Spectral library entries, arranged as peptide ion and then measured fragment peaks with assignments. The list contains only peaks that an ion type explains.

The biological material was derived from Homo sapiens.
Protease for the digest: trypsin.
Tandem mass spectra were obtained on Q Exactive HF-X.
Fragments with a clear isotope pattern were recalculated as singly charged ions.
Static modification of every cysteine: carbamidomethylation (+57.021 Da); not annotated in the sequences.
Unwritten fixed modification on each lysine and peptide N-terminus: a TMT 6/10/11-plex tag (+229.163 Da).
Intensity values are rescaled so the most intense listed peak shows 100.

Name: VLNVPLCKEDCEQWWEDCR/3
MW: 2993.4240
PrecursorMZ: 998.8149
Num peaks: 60
101.071 1 immonium Q
112.087 3 immonium R-NH3
133.043 3 immonium C(cam)
158.093 3 y_1-NH3
159.092 11 immonium W
175.119 14 y_1
183.150 2 internal-PL-CO
211.144 1 internal-PL
228.135 6 internal-LN
230.171 72 tag ion
276.066 2 internal-DC
301.244 26 a_1
318.124 8 y_2-NH3
327.203 3 internal-LNV
329.239 38 b_1
335.150 100 y_2
414.328 3 a_2
433.150 3 y_3-NH3
442.323 19 b_2
450.177 7 y_3
528.372 4 a_3
556.367 50 b_3
579.220 4 y_4
627.440 13 a_4
655.435 25 b_4
728.433 1 internal-PLCK
748.274 2 y_5-NH3
765.300 6 y_5
857.478 2 internal-PLCKE
865.572 2 b_6
951.380 6 y_6
972.504 5 internal-PLCKED
1062.413 2 y_7-NH3
1079.438 5 y_7
1208.479 2 y_8
1354.867 2 a_8
1368.511 12 y_9
1382.863 2 b_8
1483.538 4 y_10
1483.909 2 a_9
1511.905 3 b_9
1612.579 2 y_11
1626.932 16 b_10
1758.970 1 a_11
1786.965 1 b_11
1888.015 3 a_12
1916.007 7 b_12
1969.840 2 y_12
2016.070 4 a_13
2044.064 12 b_13
2129.873 3 y_13
2202.148 4 a_14
2230.146 3 b_14
2321.985 2 y_15-H2O
2340.009 24 y_15
2416.220 1 b_15
2439.075 3 y_16
2648.182 1 y_18-H2O
2660.292 6 b_17
2666.201 6 y_18
Match confidence: secure

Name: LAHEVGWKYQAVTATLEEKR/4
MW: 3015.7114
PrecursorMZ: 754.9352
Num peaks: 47
101.071 3 immonium Q
102.055 4 immonium E
110.072 17 immonium H
136.076 5 immonium Y
159.092 4 immonium W
175.119 14 y_1
209.104 4 internal-AH
215.140 8 internal-TL
230.171 53 tag ion
267.109 3 internal-HE
315.260 9 a_1
338.147 4 internal-AHE
343.255 15 b_1
414.293 14 b_2
529.320 4 y_7-H2O++
532.378 18 y_2
551.352 14 b_3
616.352 5 internal-EEK
652.400 6 a_4
661.421 7 y_3
680.395 20 b_4
729.436 3 internal-LEEK
779.464 7 b_5
836.485 5 b_6
994.569 4 a_7
1004.597 3 y_6
1022.565 4 b_7
1075.635 4 y_7
1159.660 3 y_8-NH3
1176.683 9 y_8
1275.741 9 y_9
1346.792 7 y_10
1379.824 13 b_8
1474.848 5 y_11
1542.888 7 b_9
1637.910 9 y_12
1642.955 3 a_10
1670.951 13 b_10
1741.984 10 b_11
1995.169 5 y_13
2181.251 3 y_14
2238.274 13 y_15
2337.346 12 y_16
2466.382 7 y_17
2603.445 9 y_18
2674.480 8 y_19
3016.731 100 prec
Match confidence: secure

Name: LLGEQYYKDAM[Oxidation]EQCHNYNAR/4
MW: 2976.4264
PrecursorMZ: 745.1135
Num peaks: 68
101.071 28 immonium Q
102.055 16 immonium E
110.072 84 immonium H
112.087 7 immonium R-NH3
133.043 16 immonium C(cam)
136.076 100 immonium Y
158.093 12 y_1-NH3
175.119 40 y_1
187.072 12 internal-GE
229.130 5 y_2-NH3
230.171 100 tag ion
240.098 8 internal-EQ-H2O
246.157 12 y_2
252.110 10 internal-HN
258.109 5 internal-EQ
278.114 7 internal-NY
298.097 7 internal-CH
315.260 19 a_1
343.174 9 y_3-NH3
343.255 45 b_1
360.200 18 y_3
456.339 39 b_2
473.293 12 internal-KD
513.361 30 b_3
521.330 5 internal-YK
523.264 40 y_4
544.330 5 internal-KDA
614.410 12 a_4
620.281 13 y_5-NH3
636.357 17 internal-YKD
637.307 89 y_5
642.404 67 b_4
707.393 6 internal-YKDA
742.468 8 a_5
757.340 11 y_6-NH3
770.464 70 b_5
774.366 97 y_6
799.421 14 internal-YYKD
905.533 10 a_6
917.370 11 y_7-NH3
933.527 29 b_6
934.397 58 y_7
1062.455 17 y_8
1096.590 10 b_7
1173.480 5 y_9-H2O
1174.485 5 y_9-H2O 13C
1191.500 14 y_9
1274.537 8 y_10-CH4SO
1345.573 15 y_11-CH4SO
1425.855 9 a_8
1453.850 28 b_8
1460.596 6 y_12-CH4SO
1551.851 4 b_9-NH3
1568.877 100 b_9
1611.922 6 a_10
1622.889 5 b_10-NH3
1639.914 45 b_10
1722.953 25 b_11-CH4SO
1786.949 6 b_11
1851.997 36 b_12-CH4SO
1915.993 9 b_12
1980.053 20 b_13-CH4SO
1980.926 10 y_14-CH4SO
2044.052 4 b_13
2140.081 7 b_14-CH4SO
2143.988 8 y_15-CH4SO
2391.184 7 b_16-CH4SO
2458.109 6 y_18-CH4SO
Match confidence: secure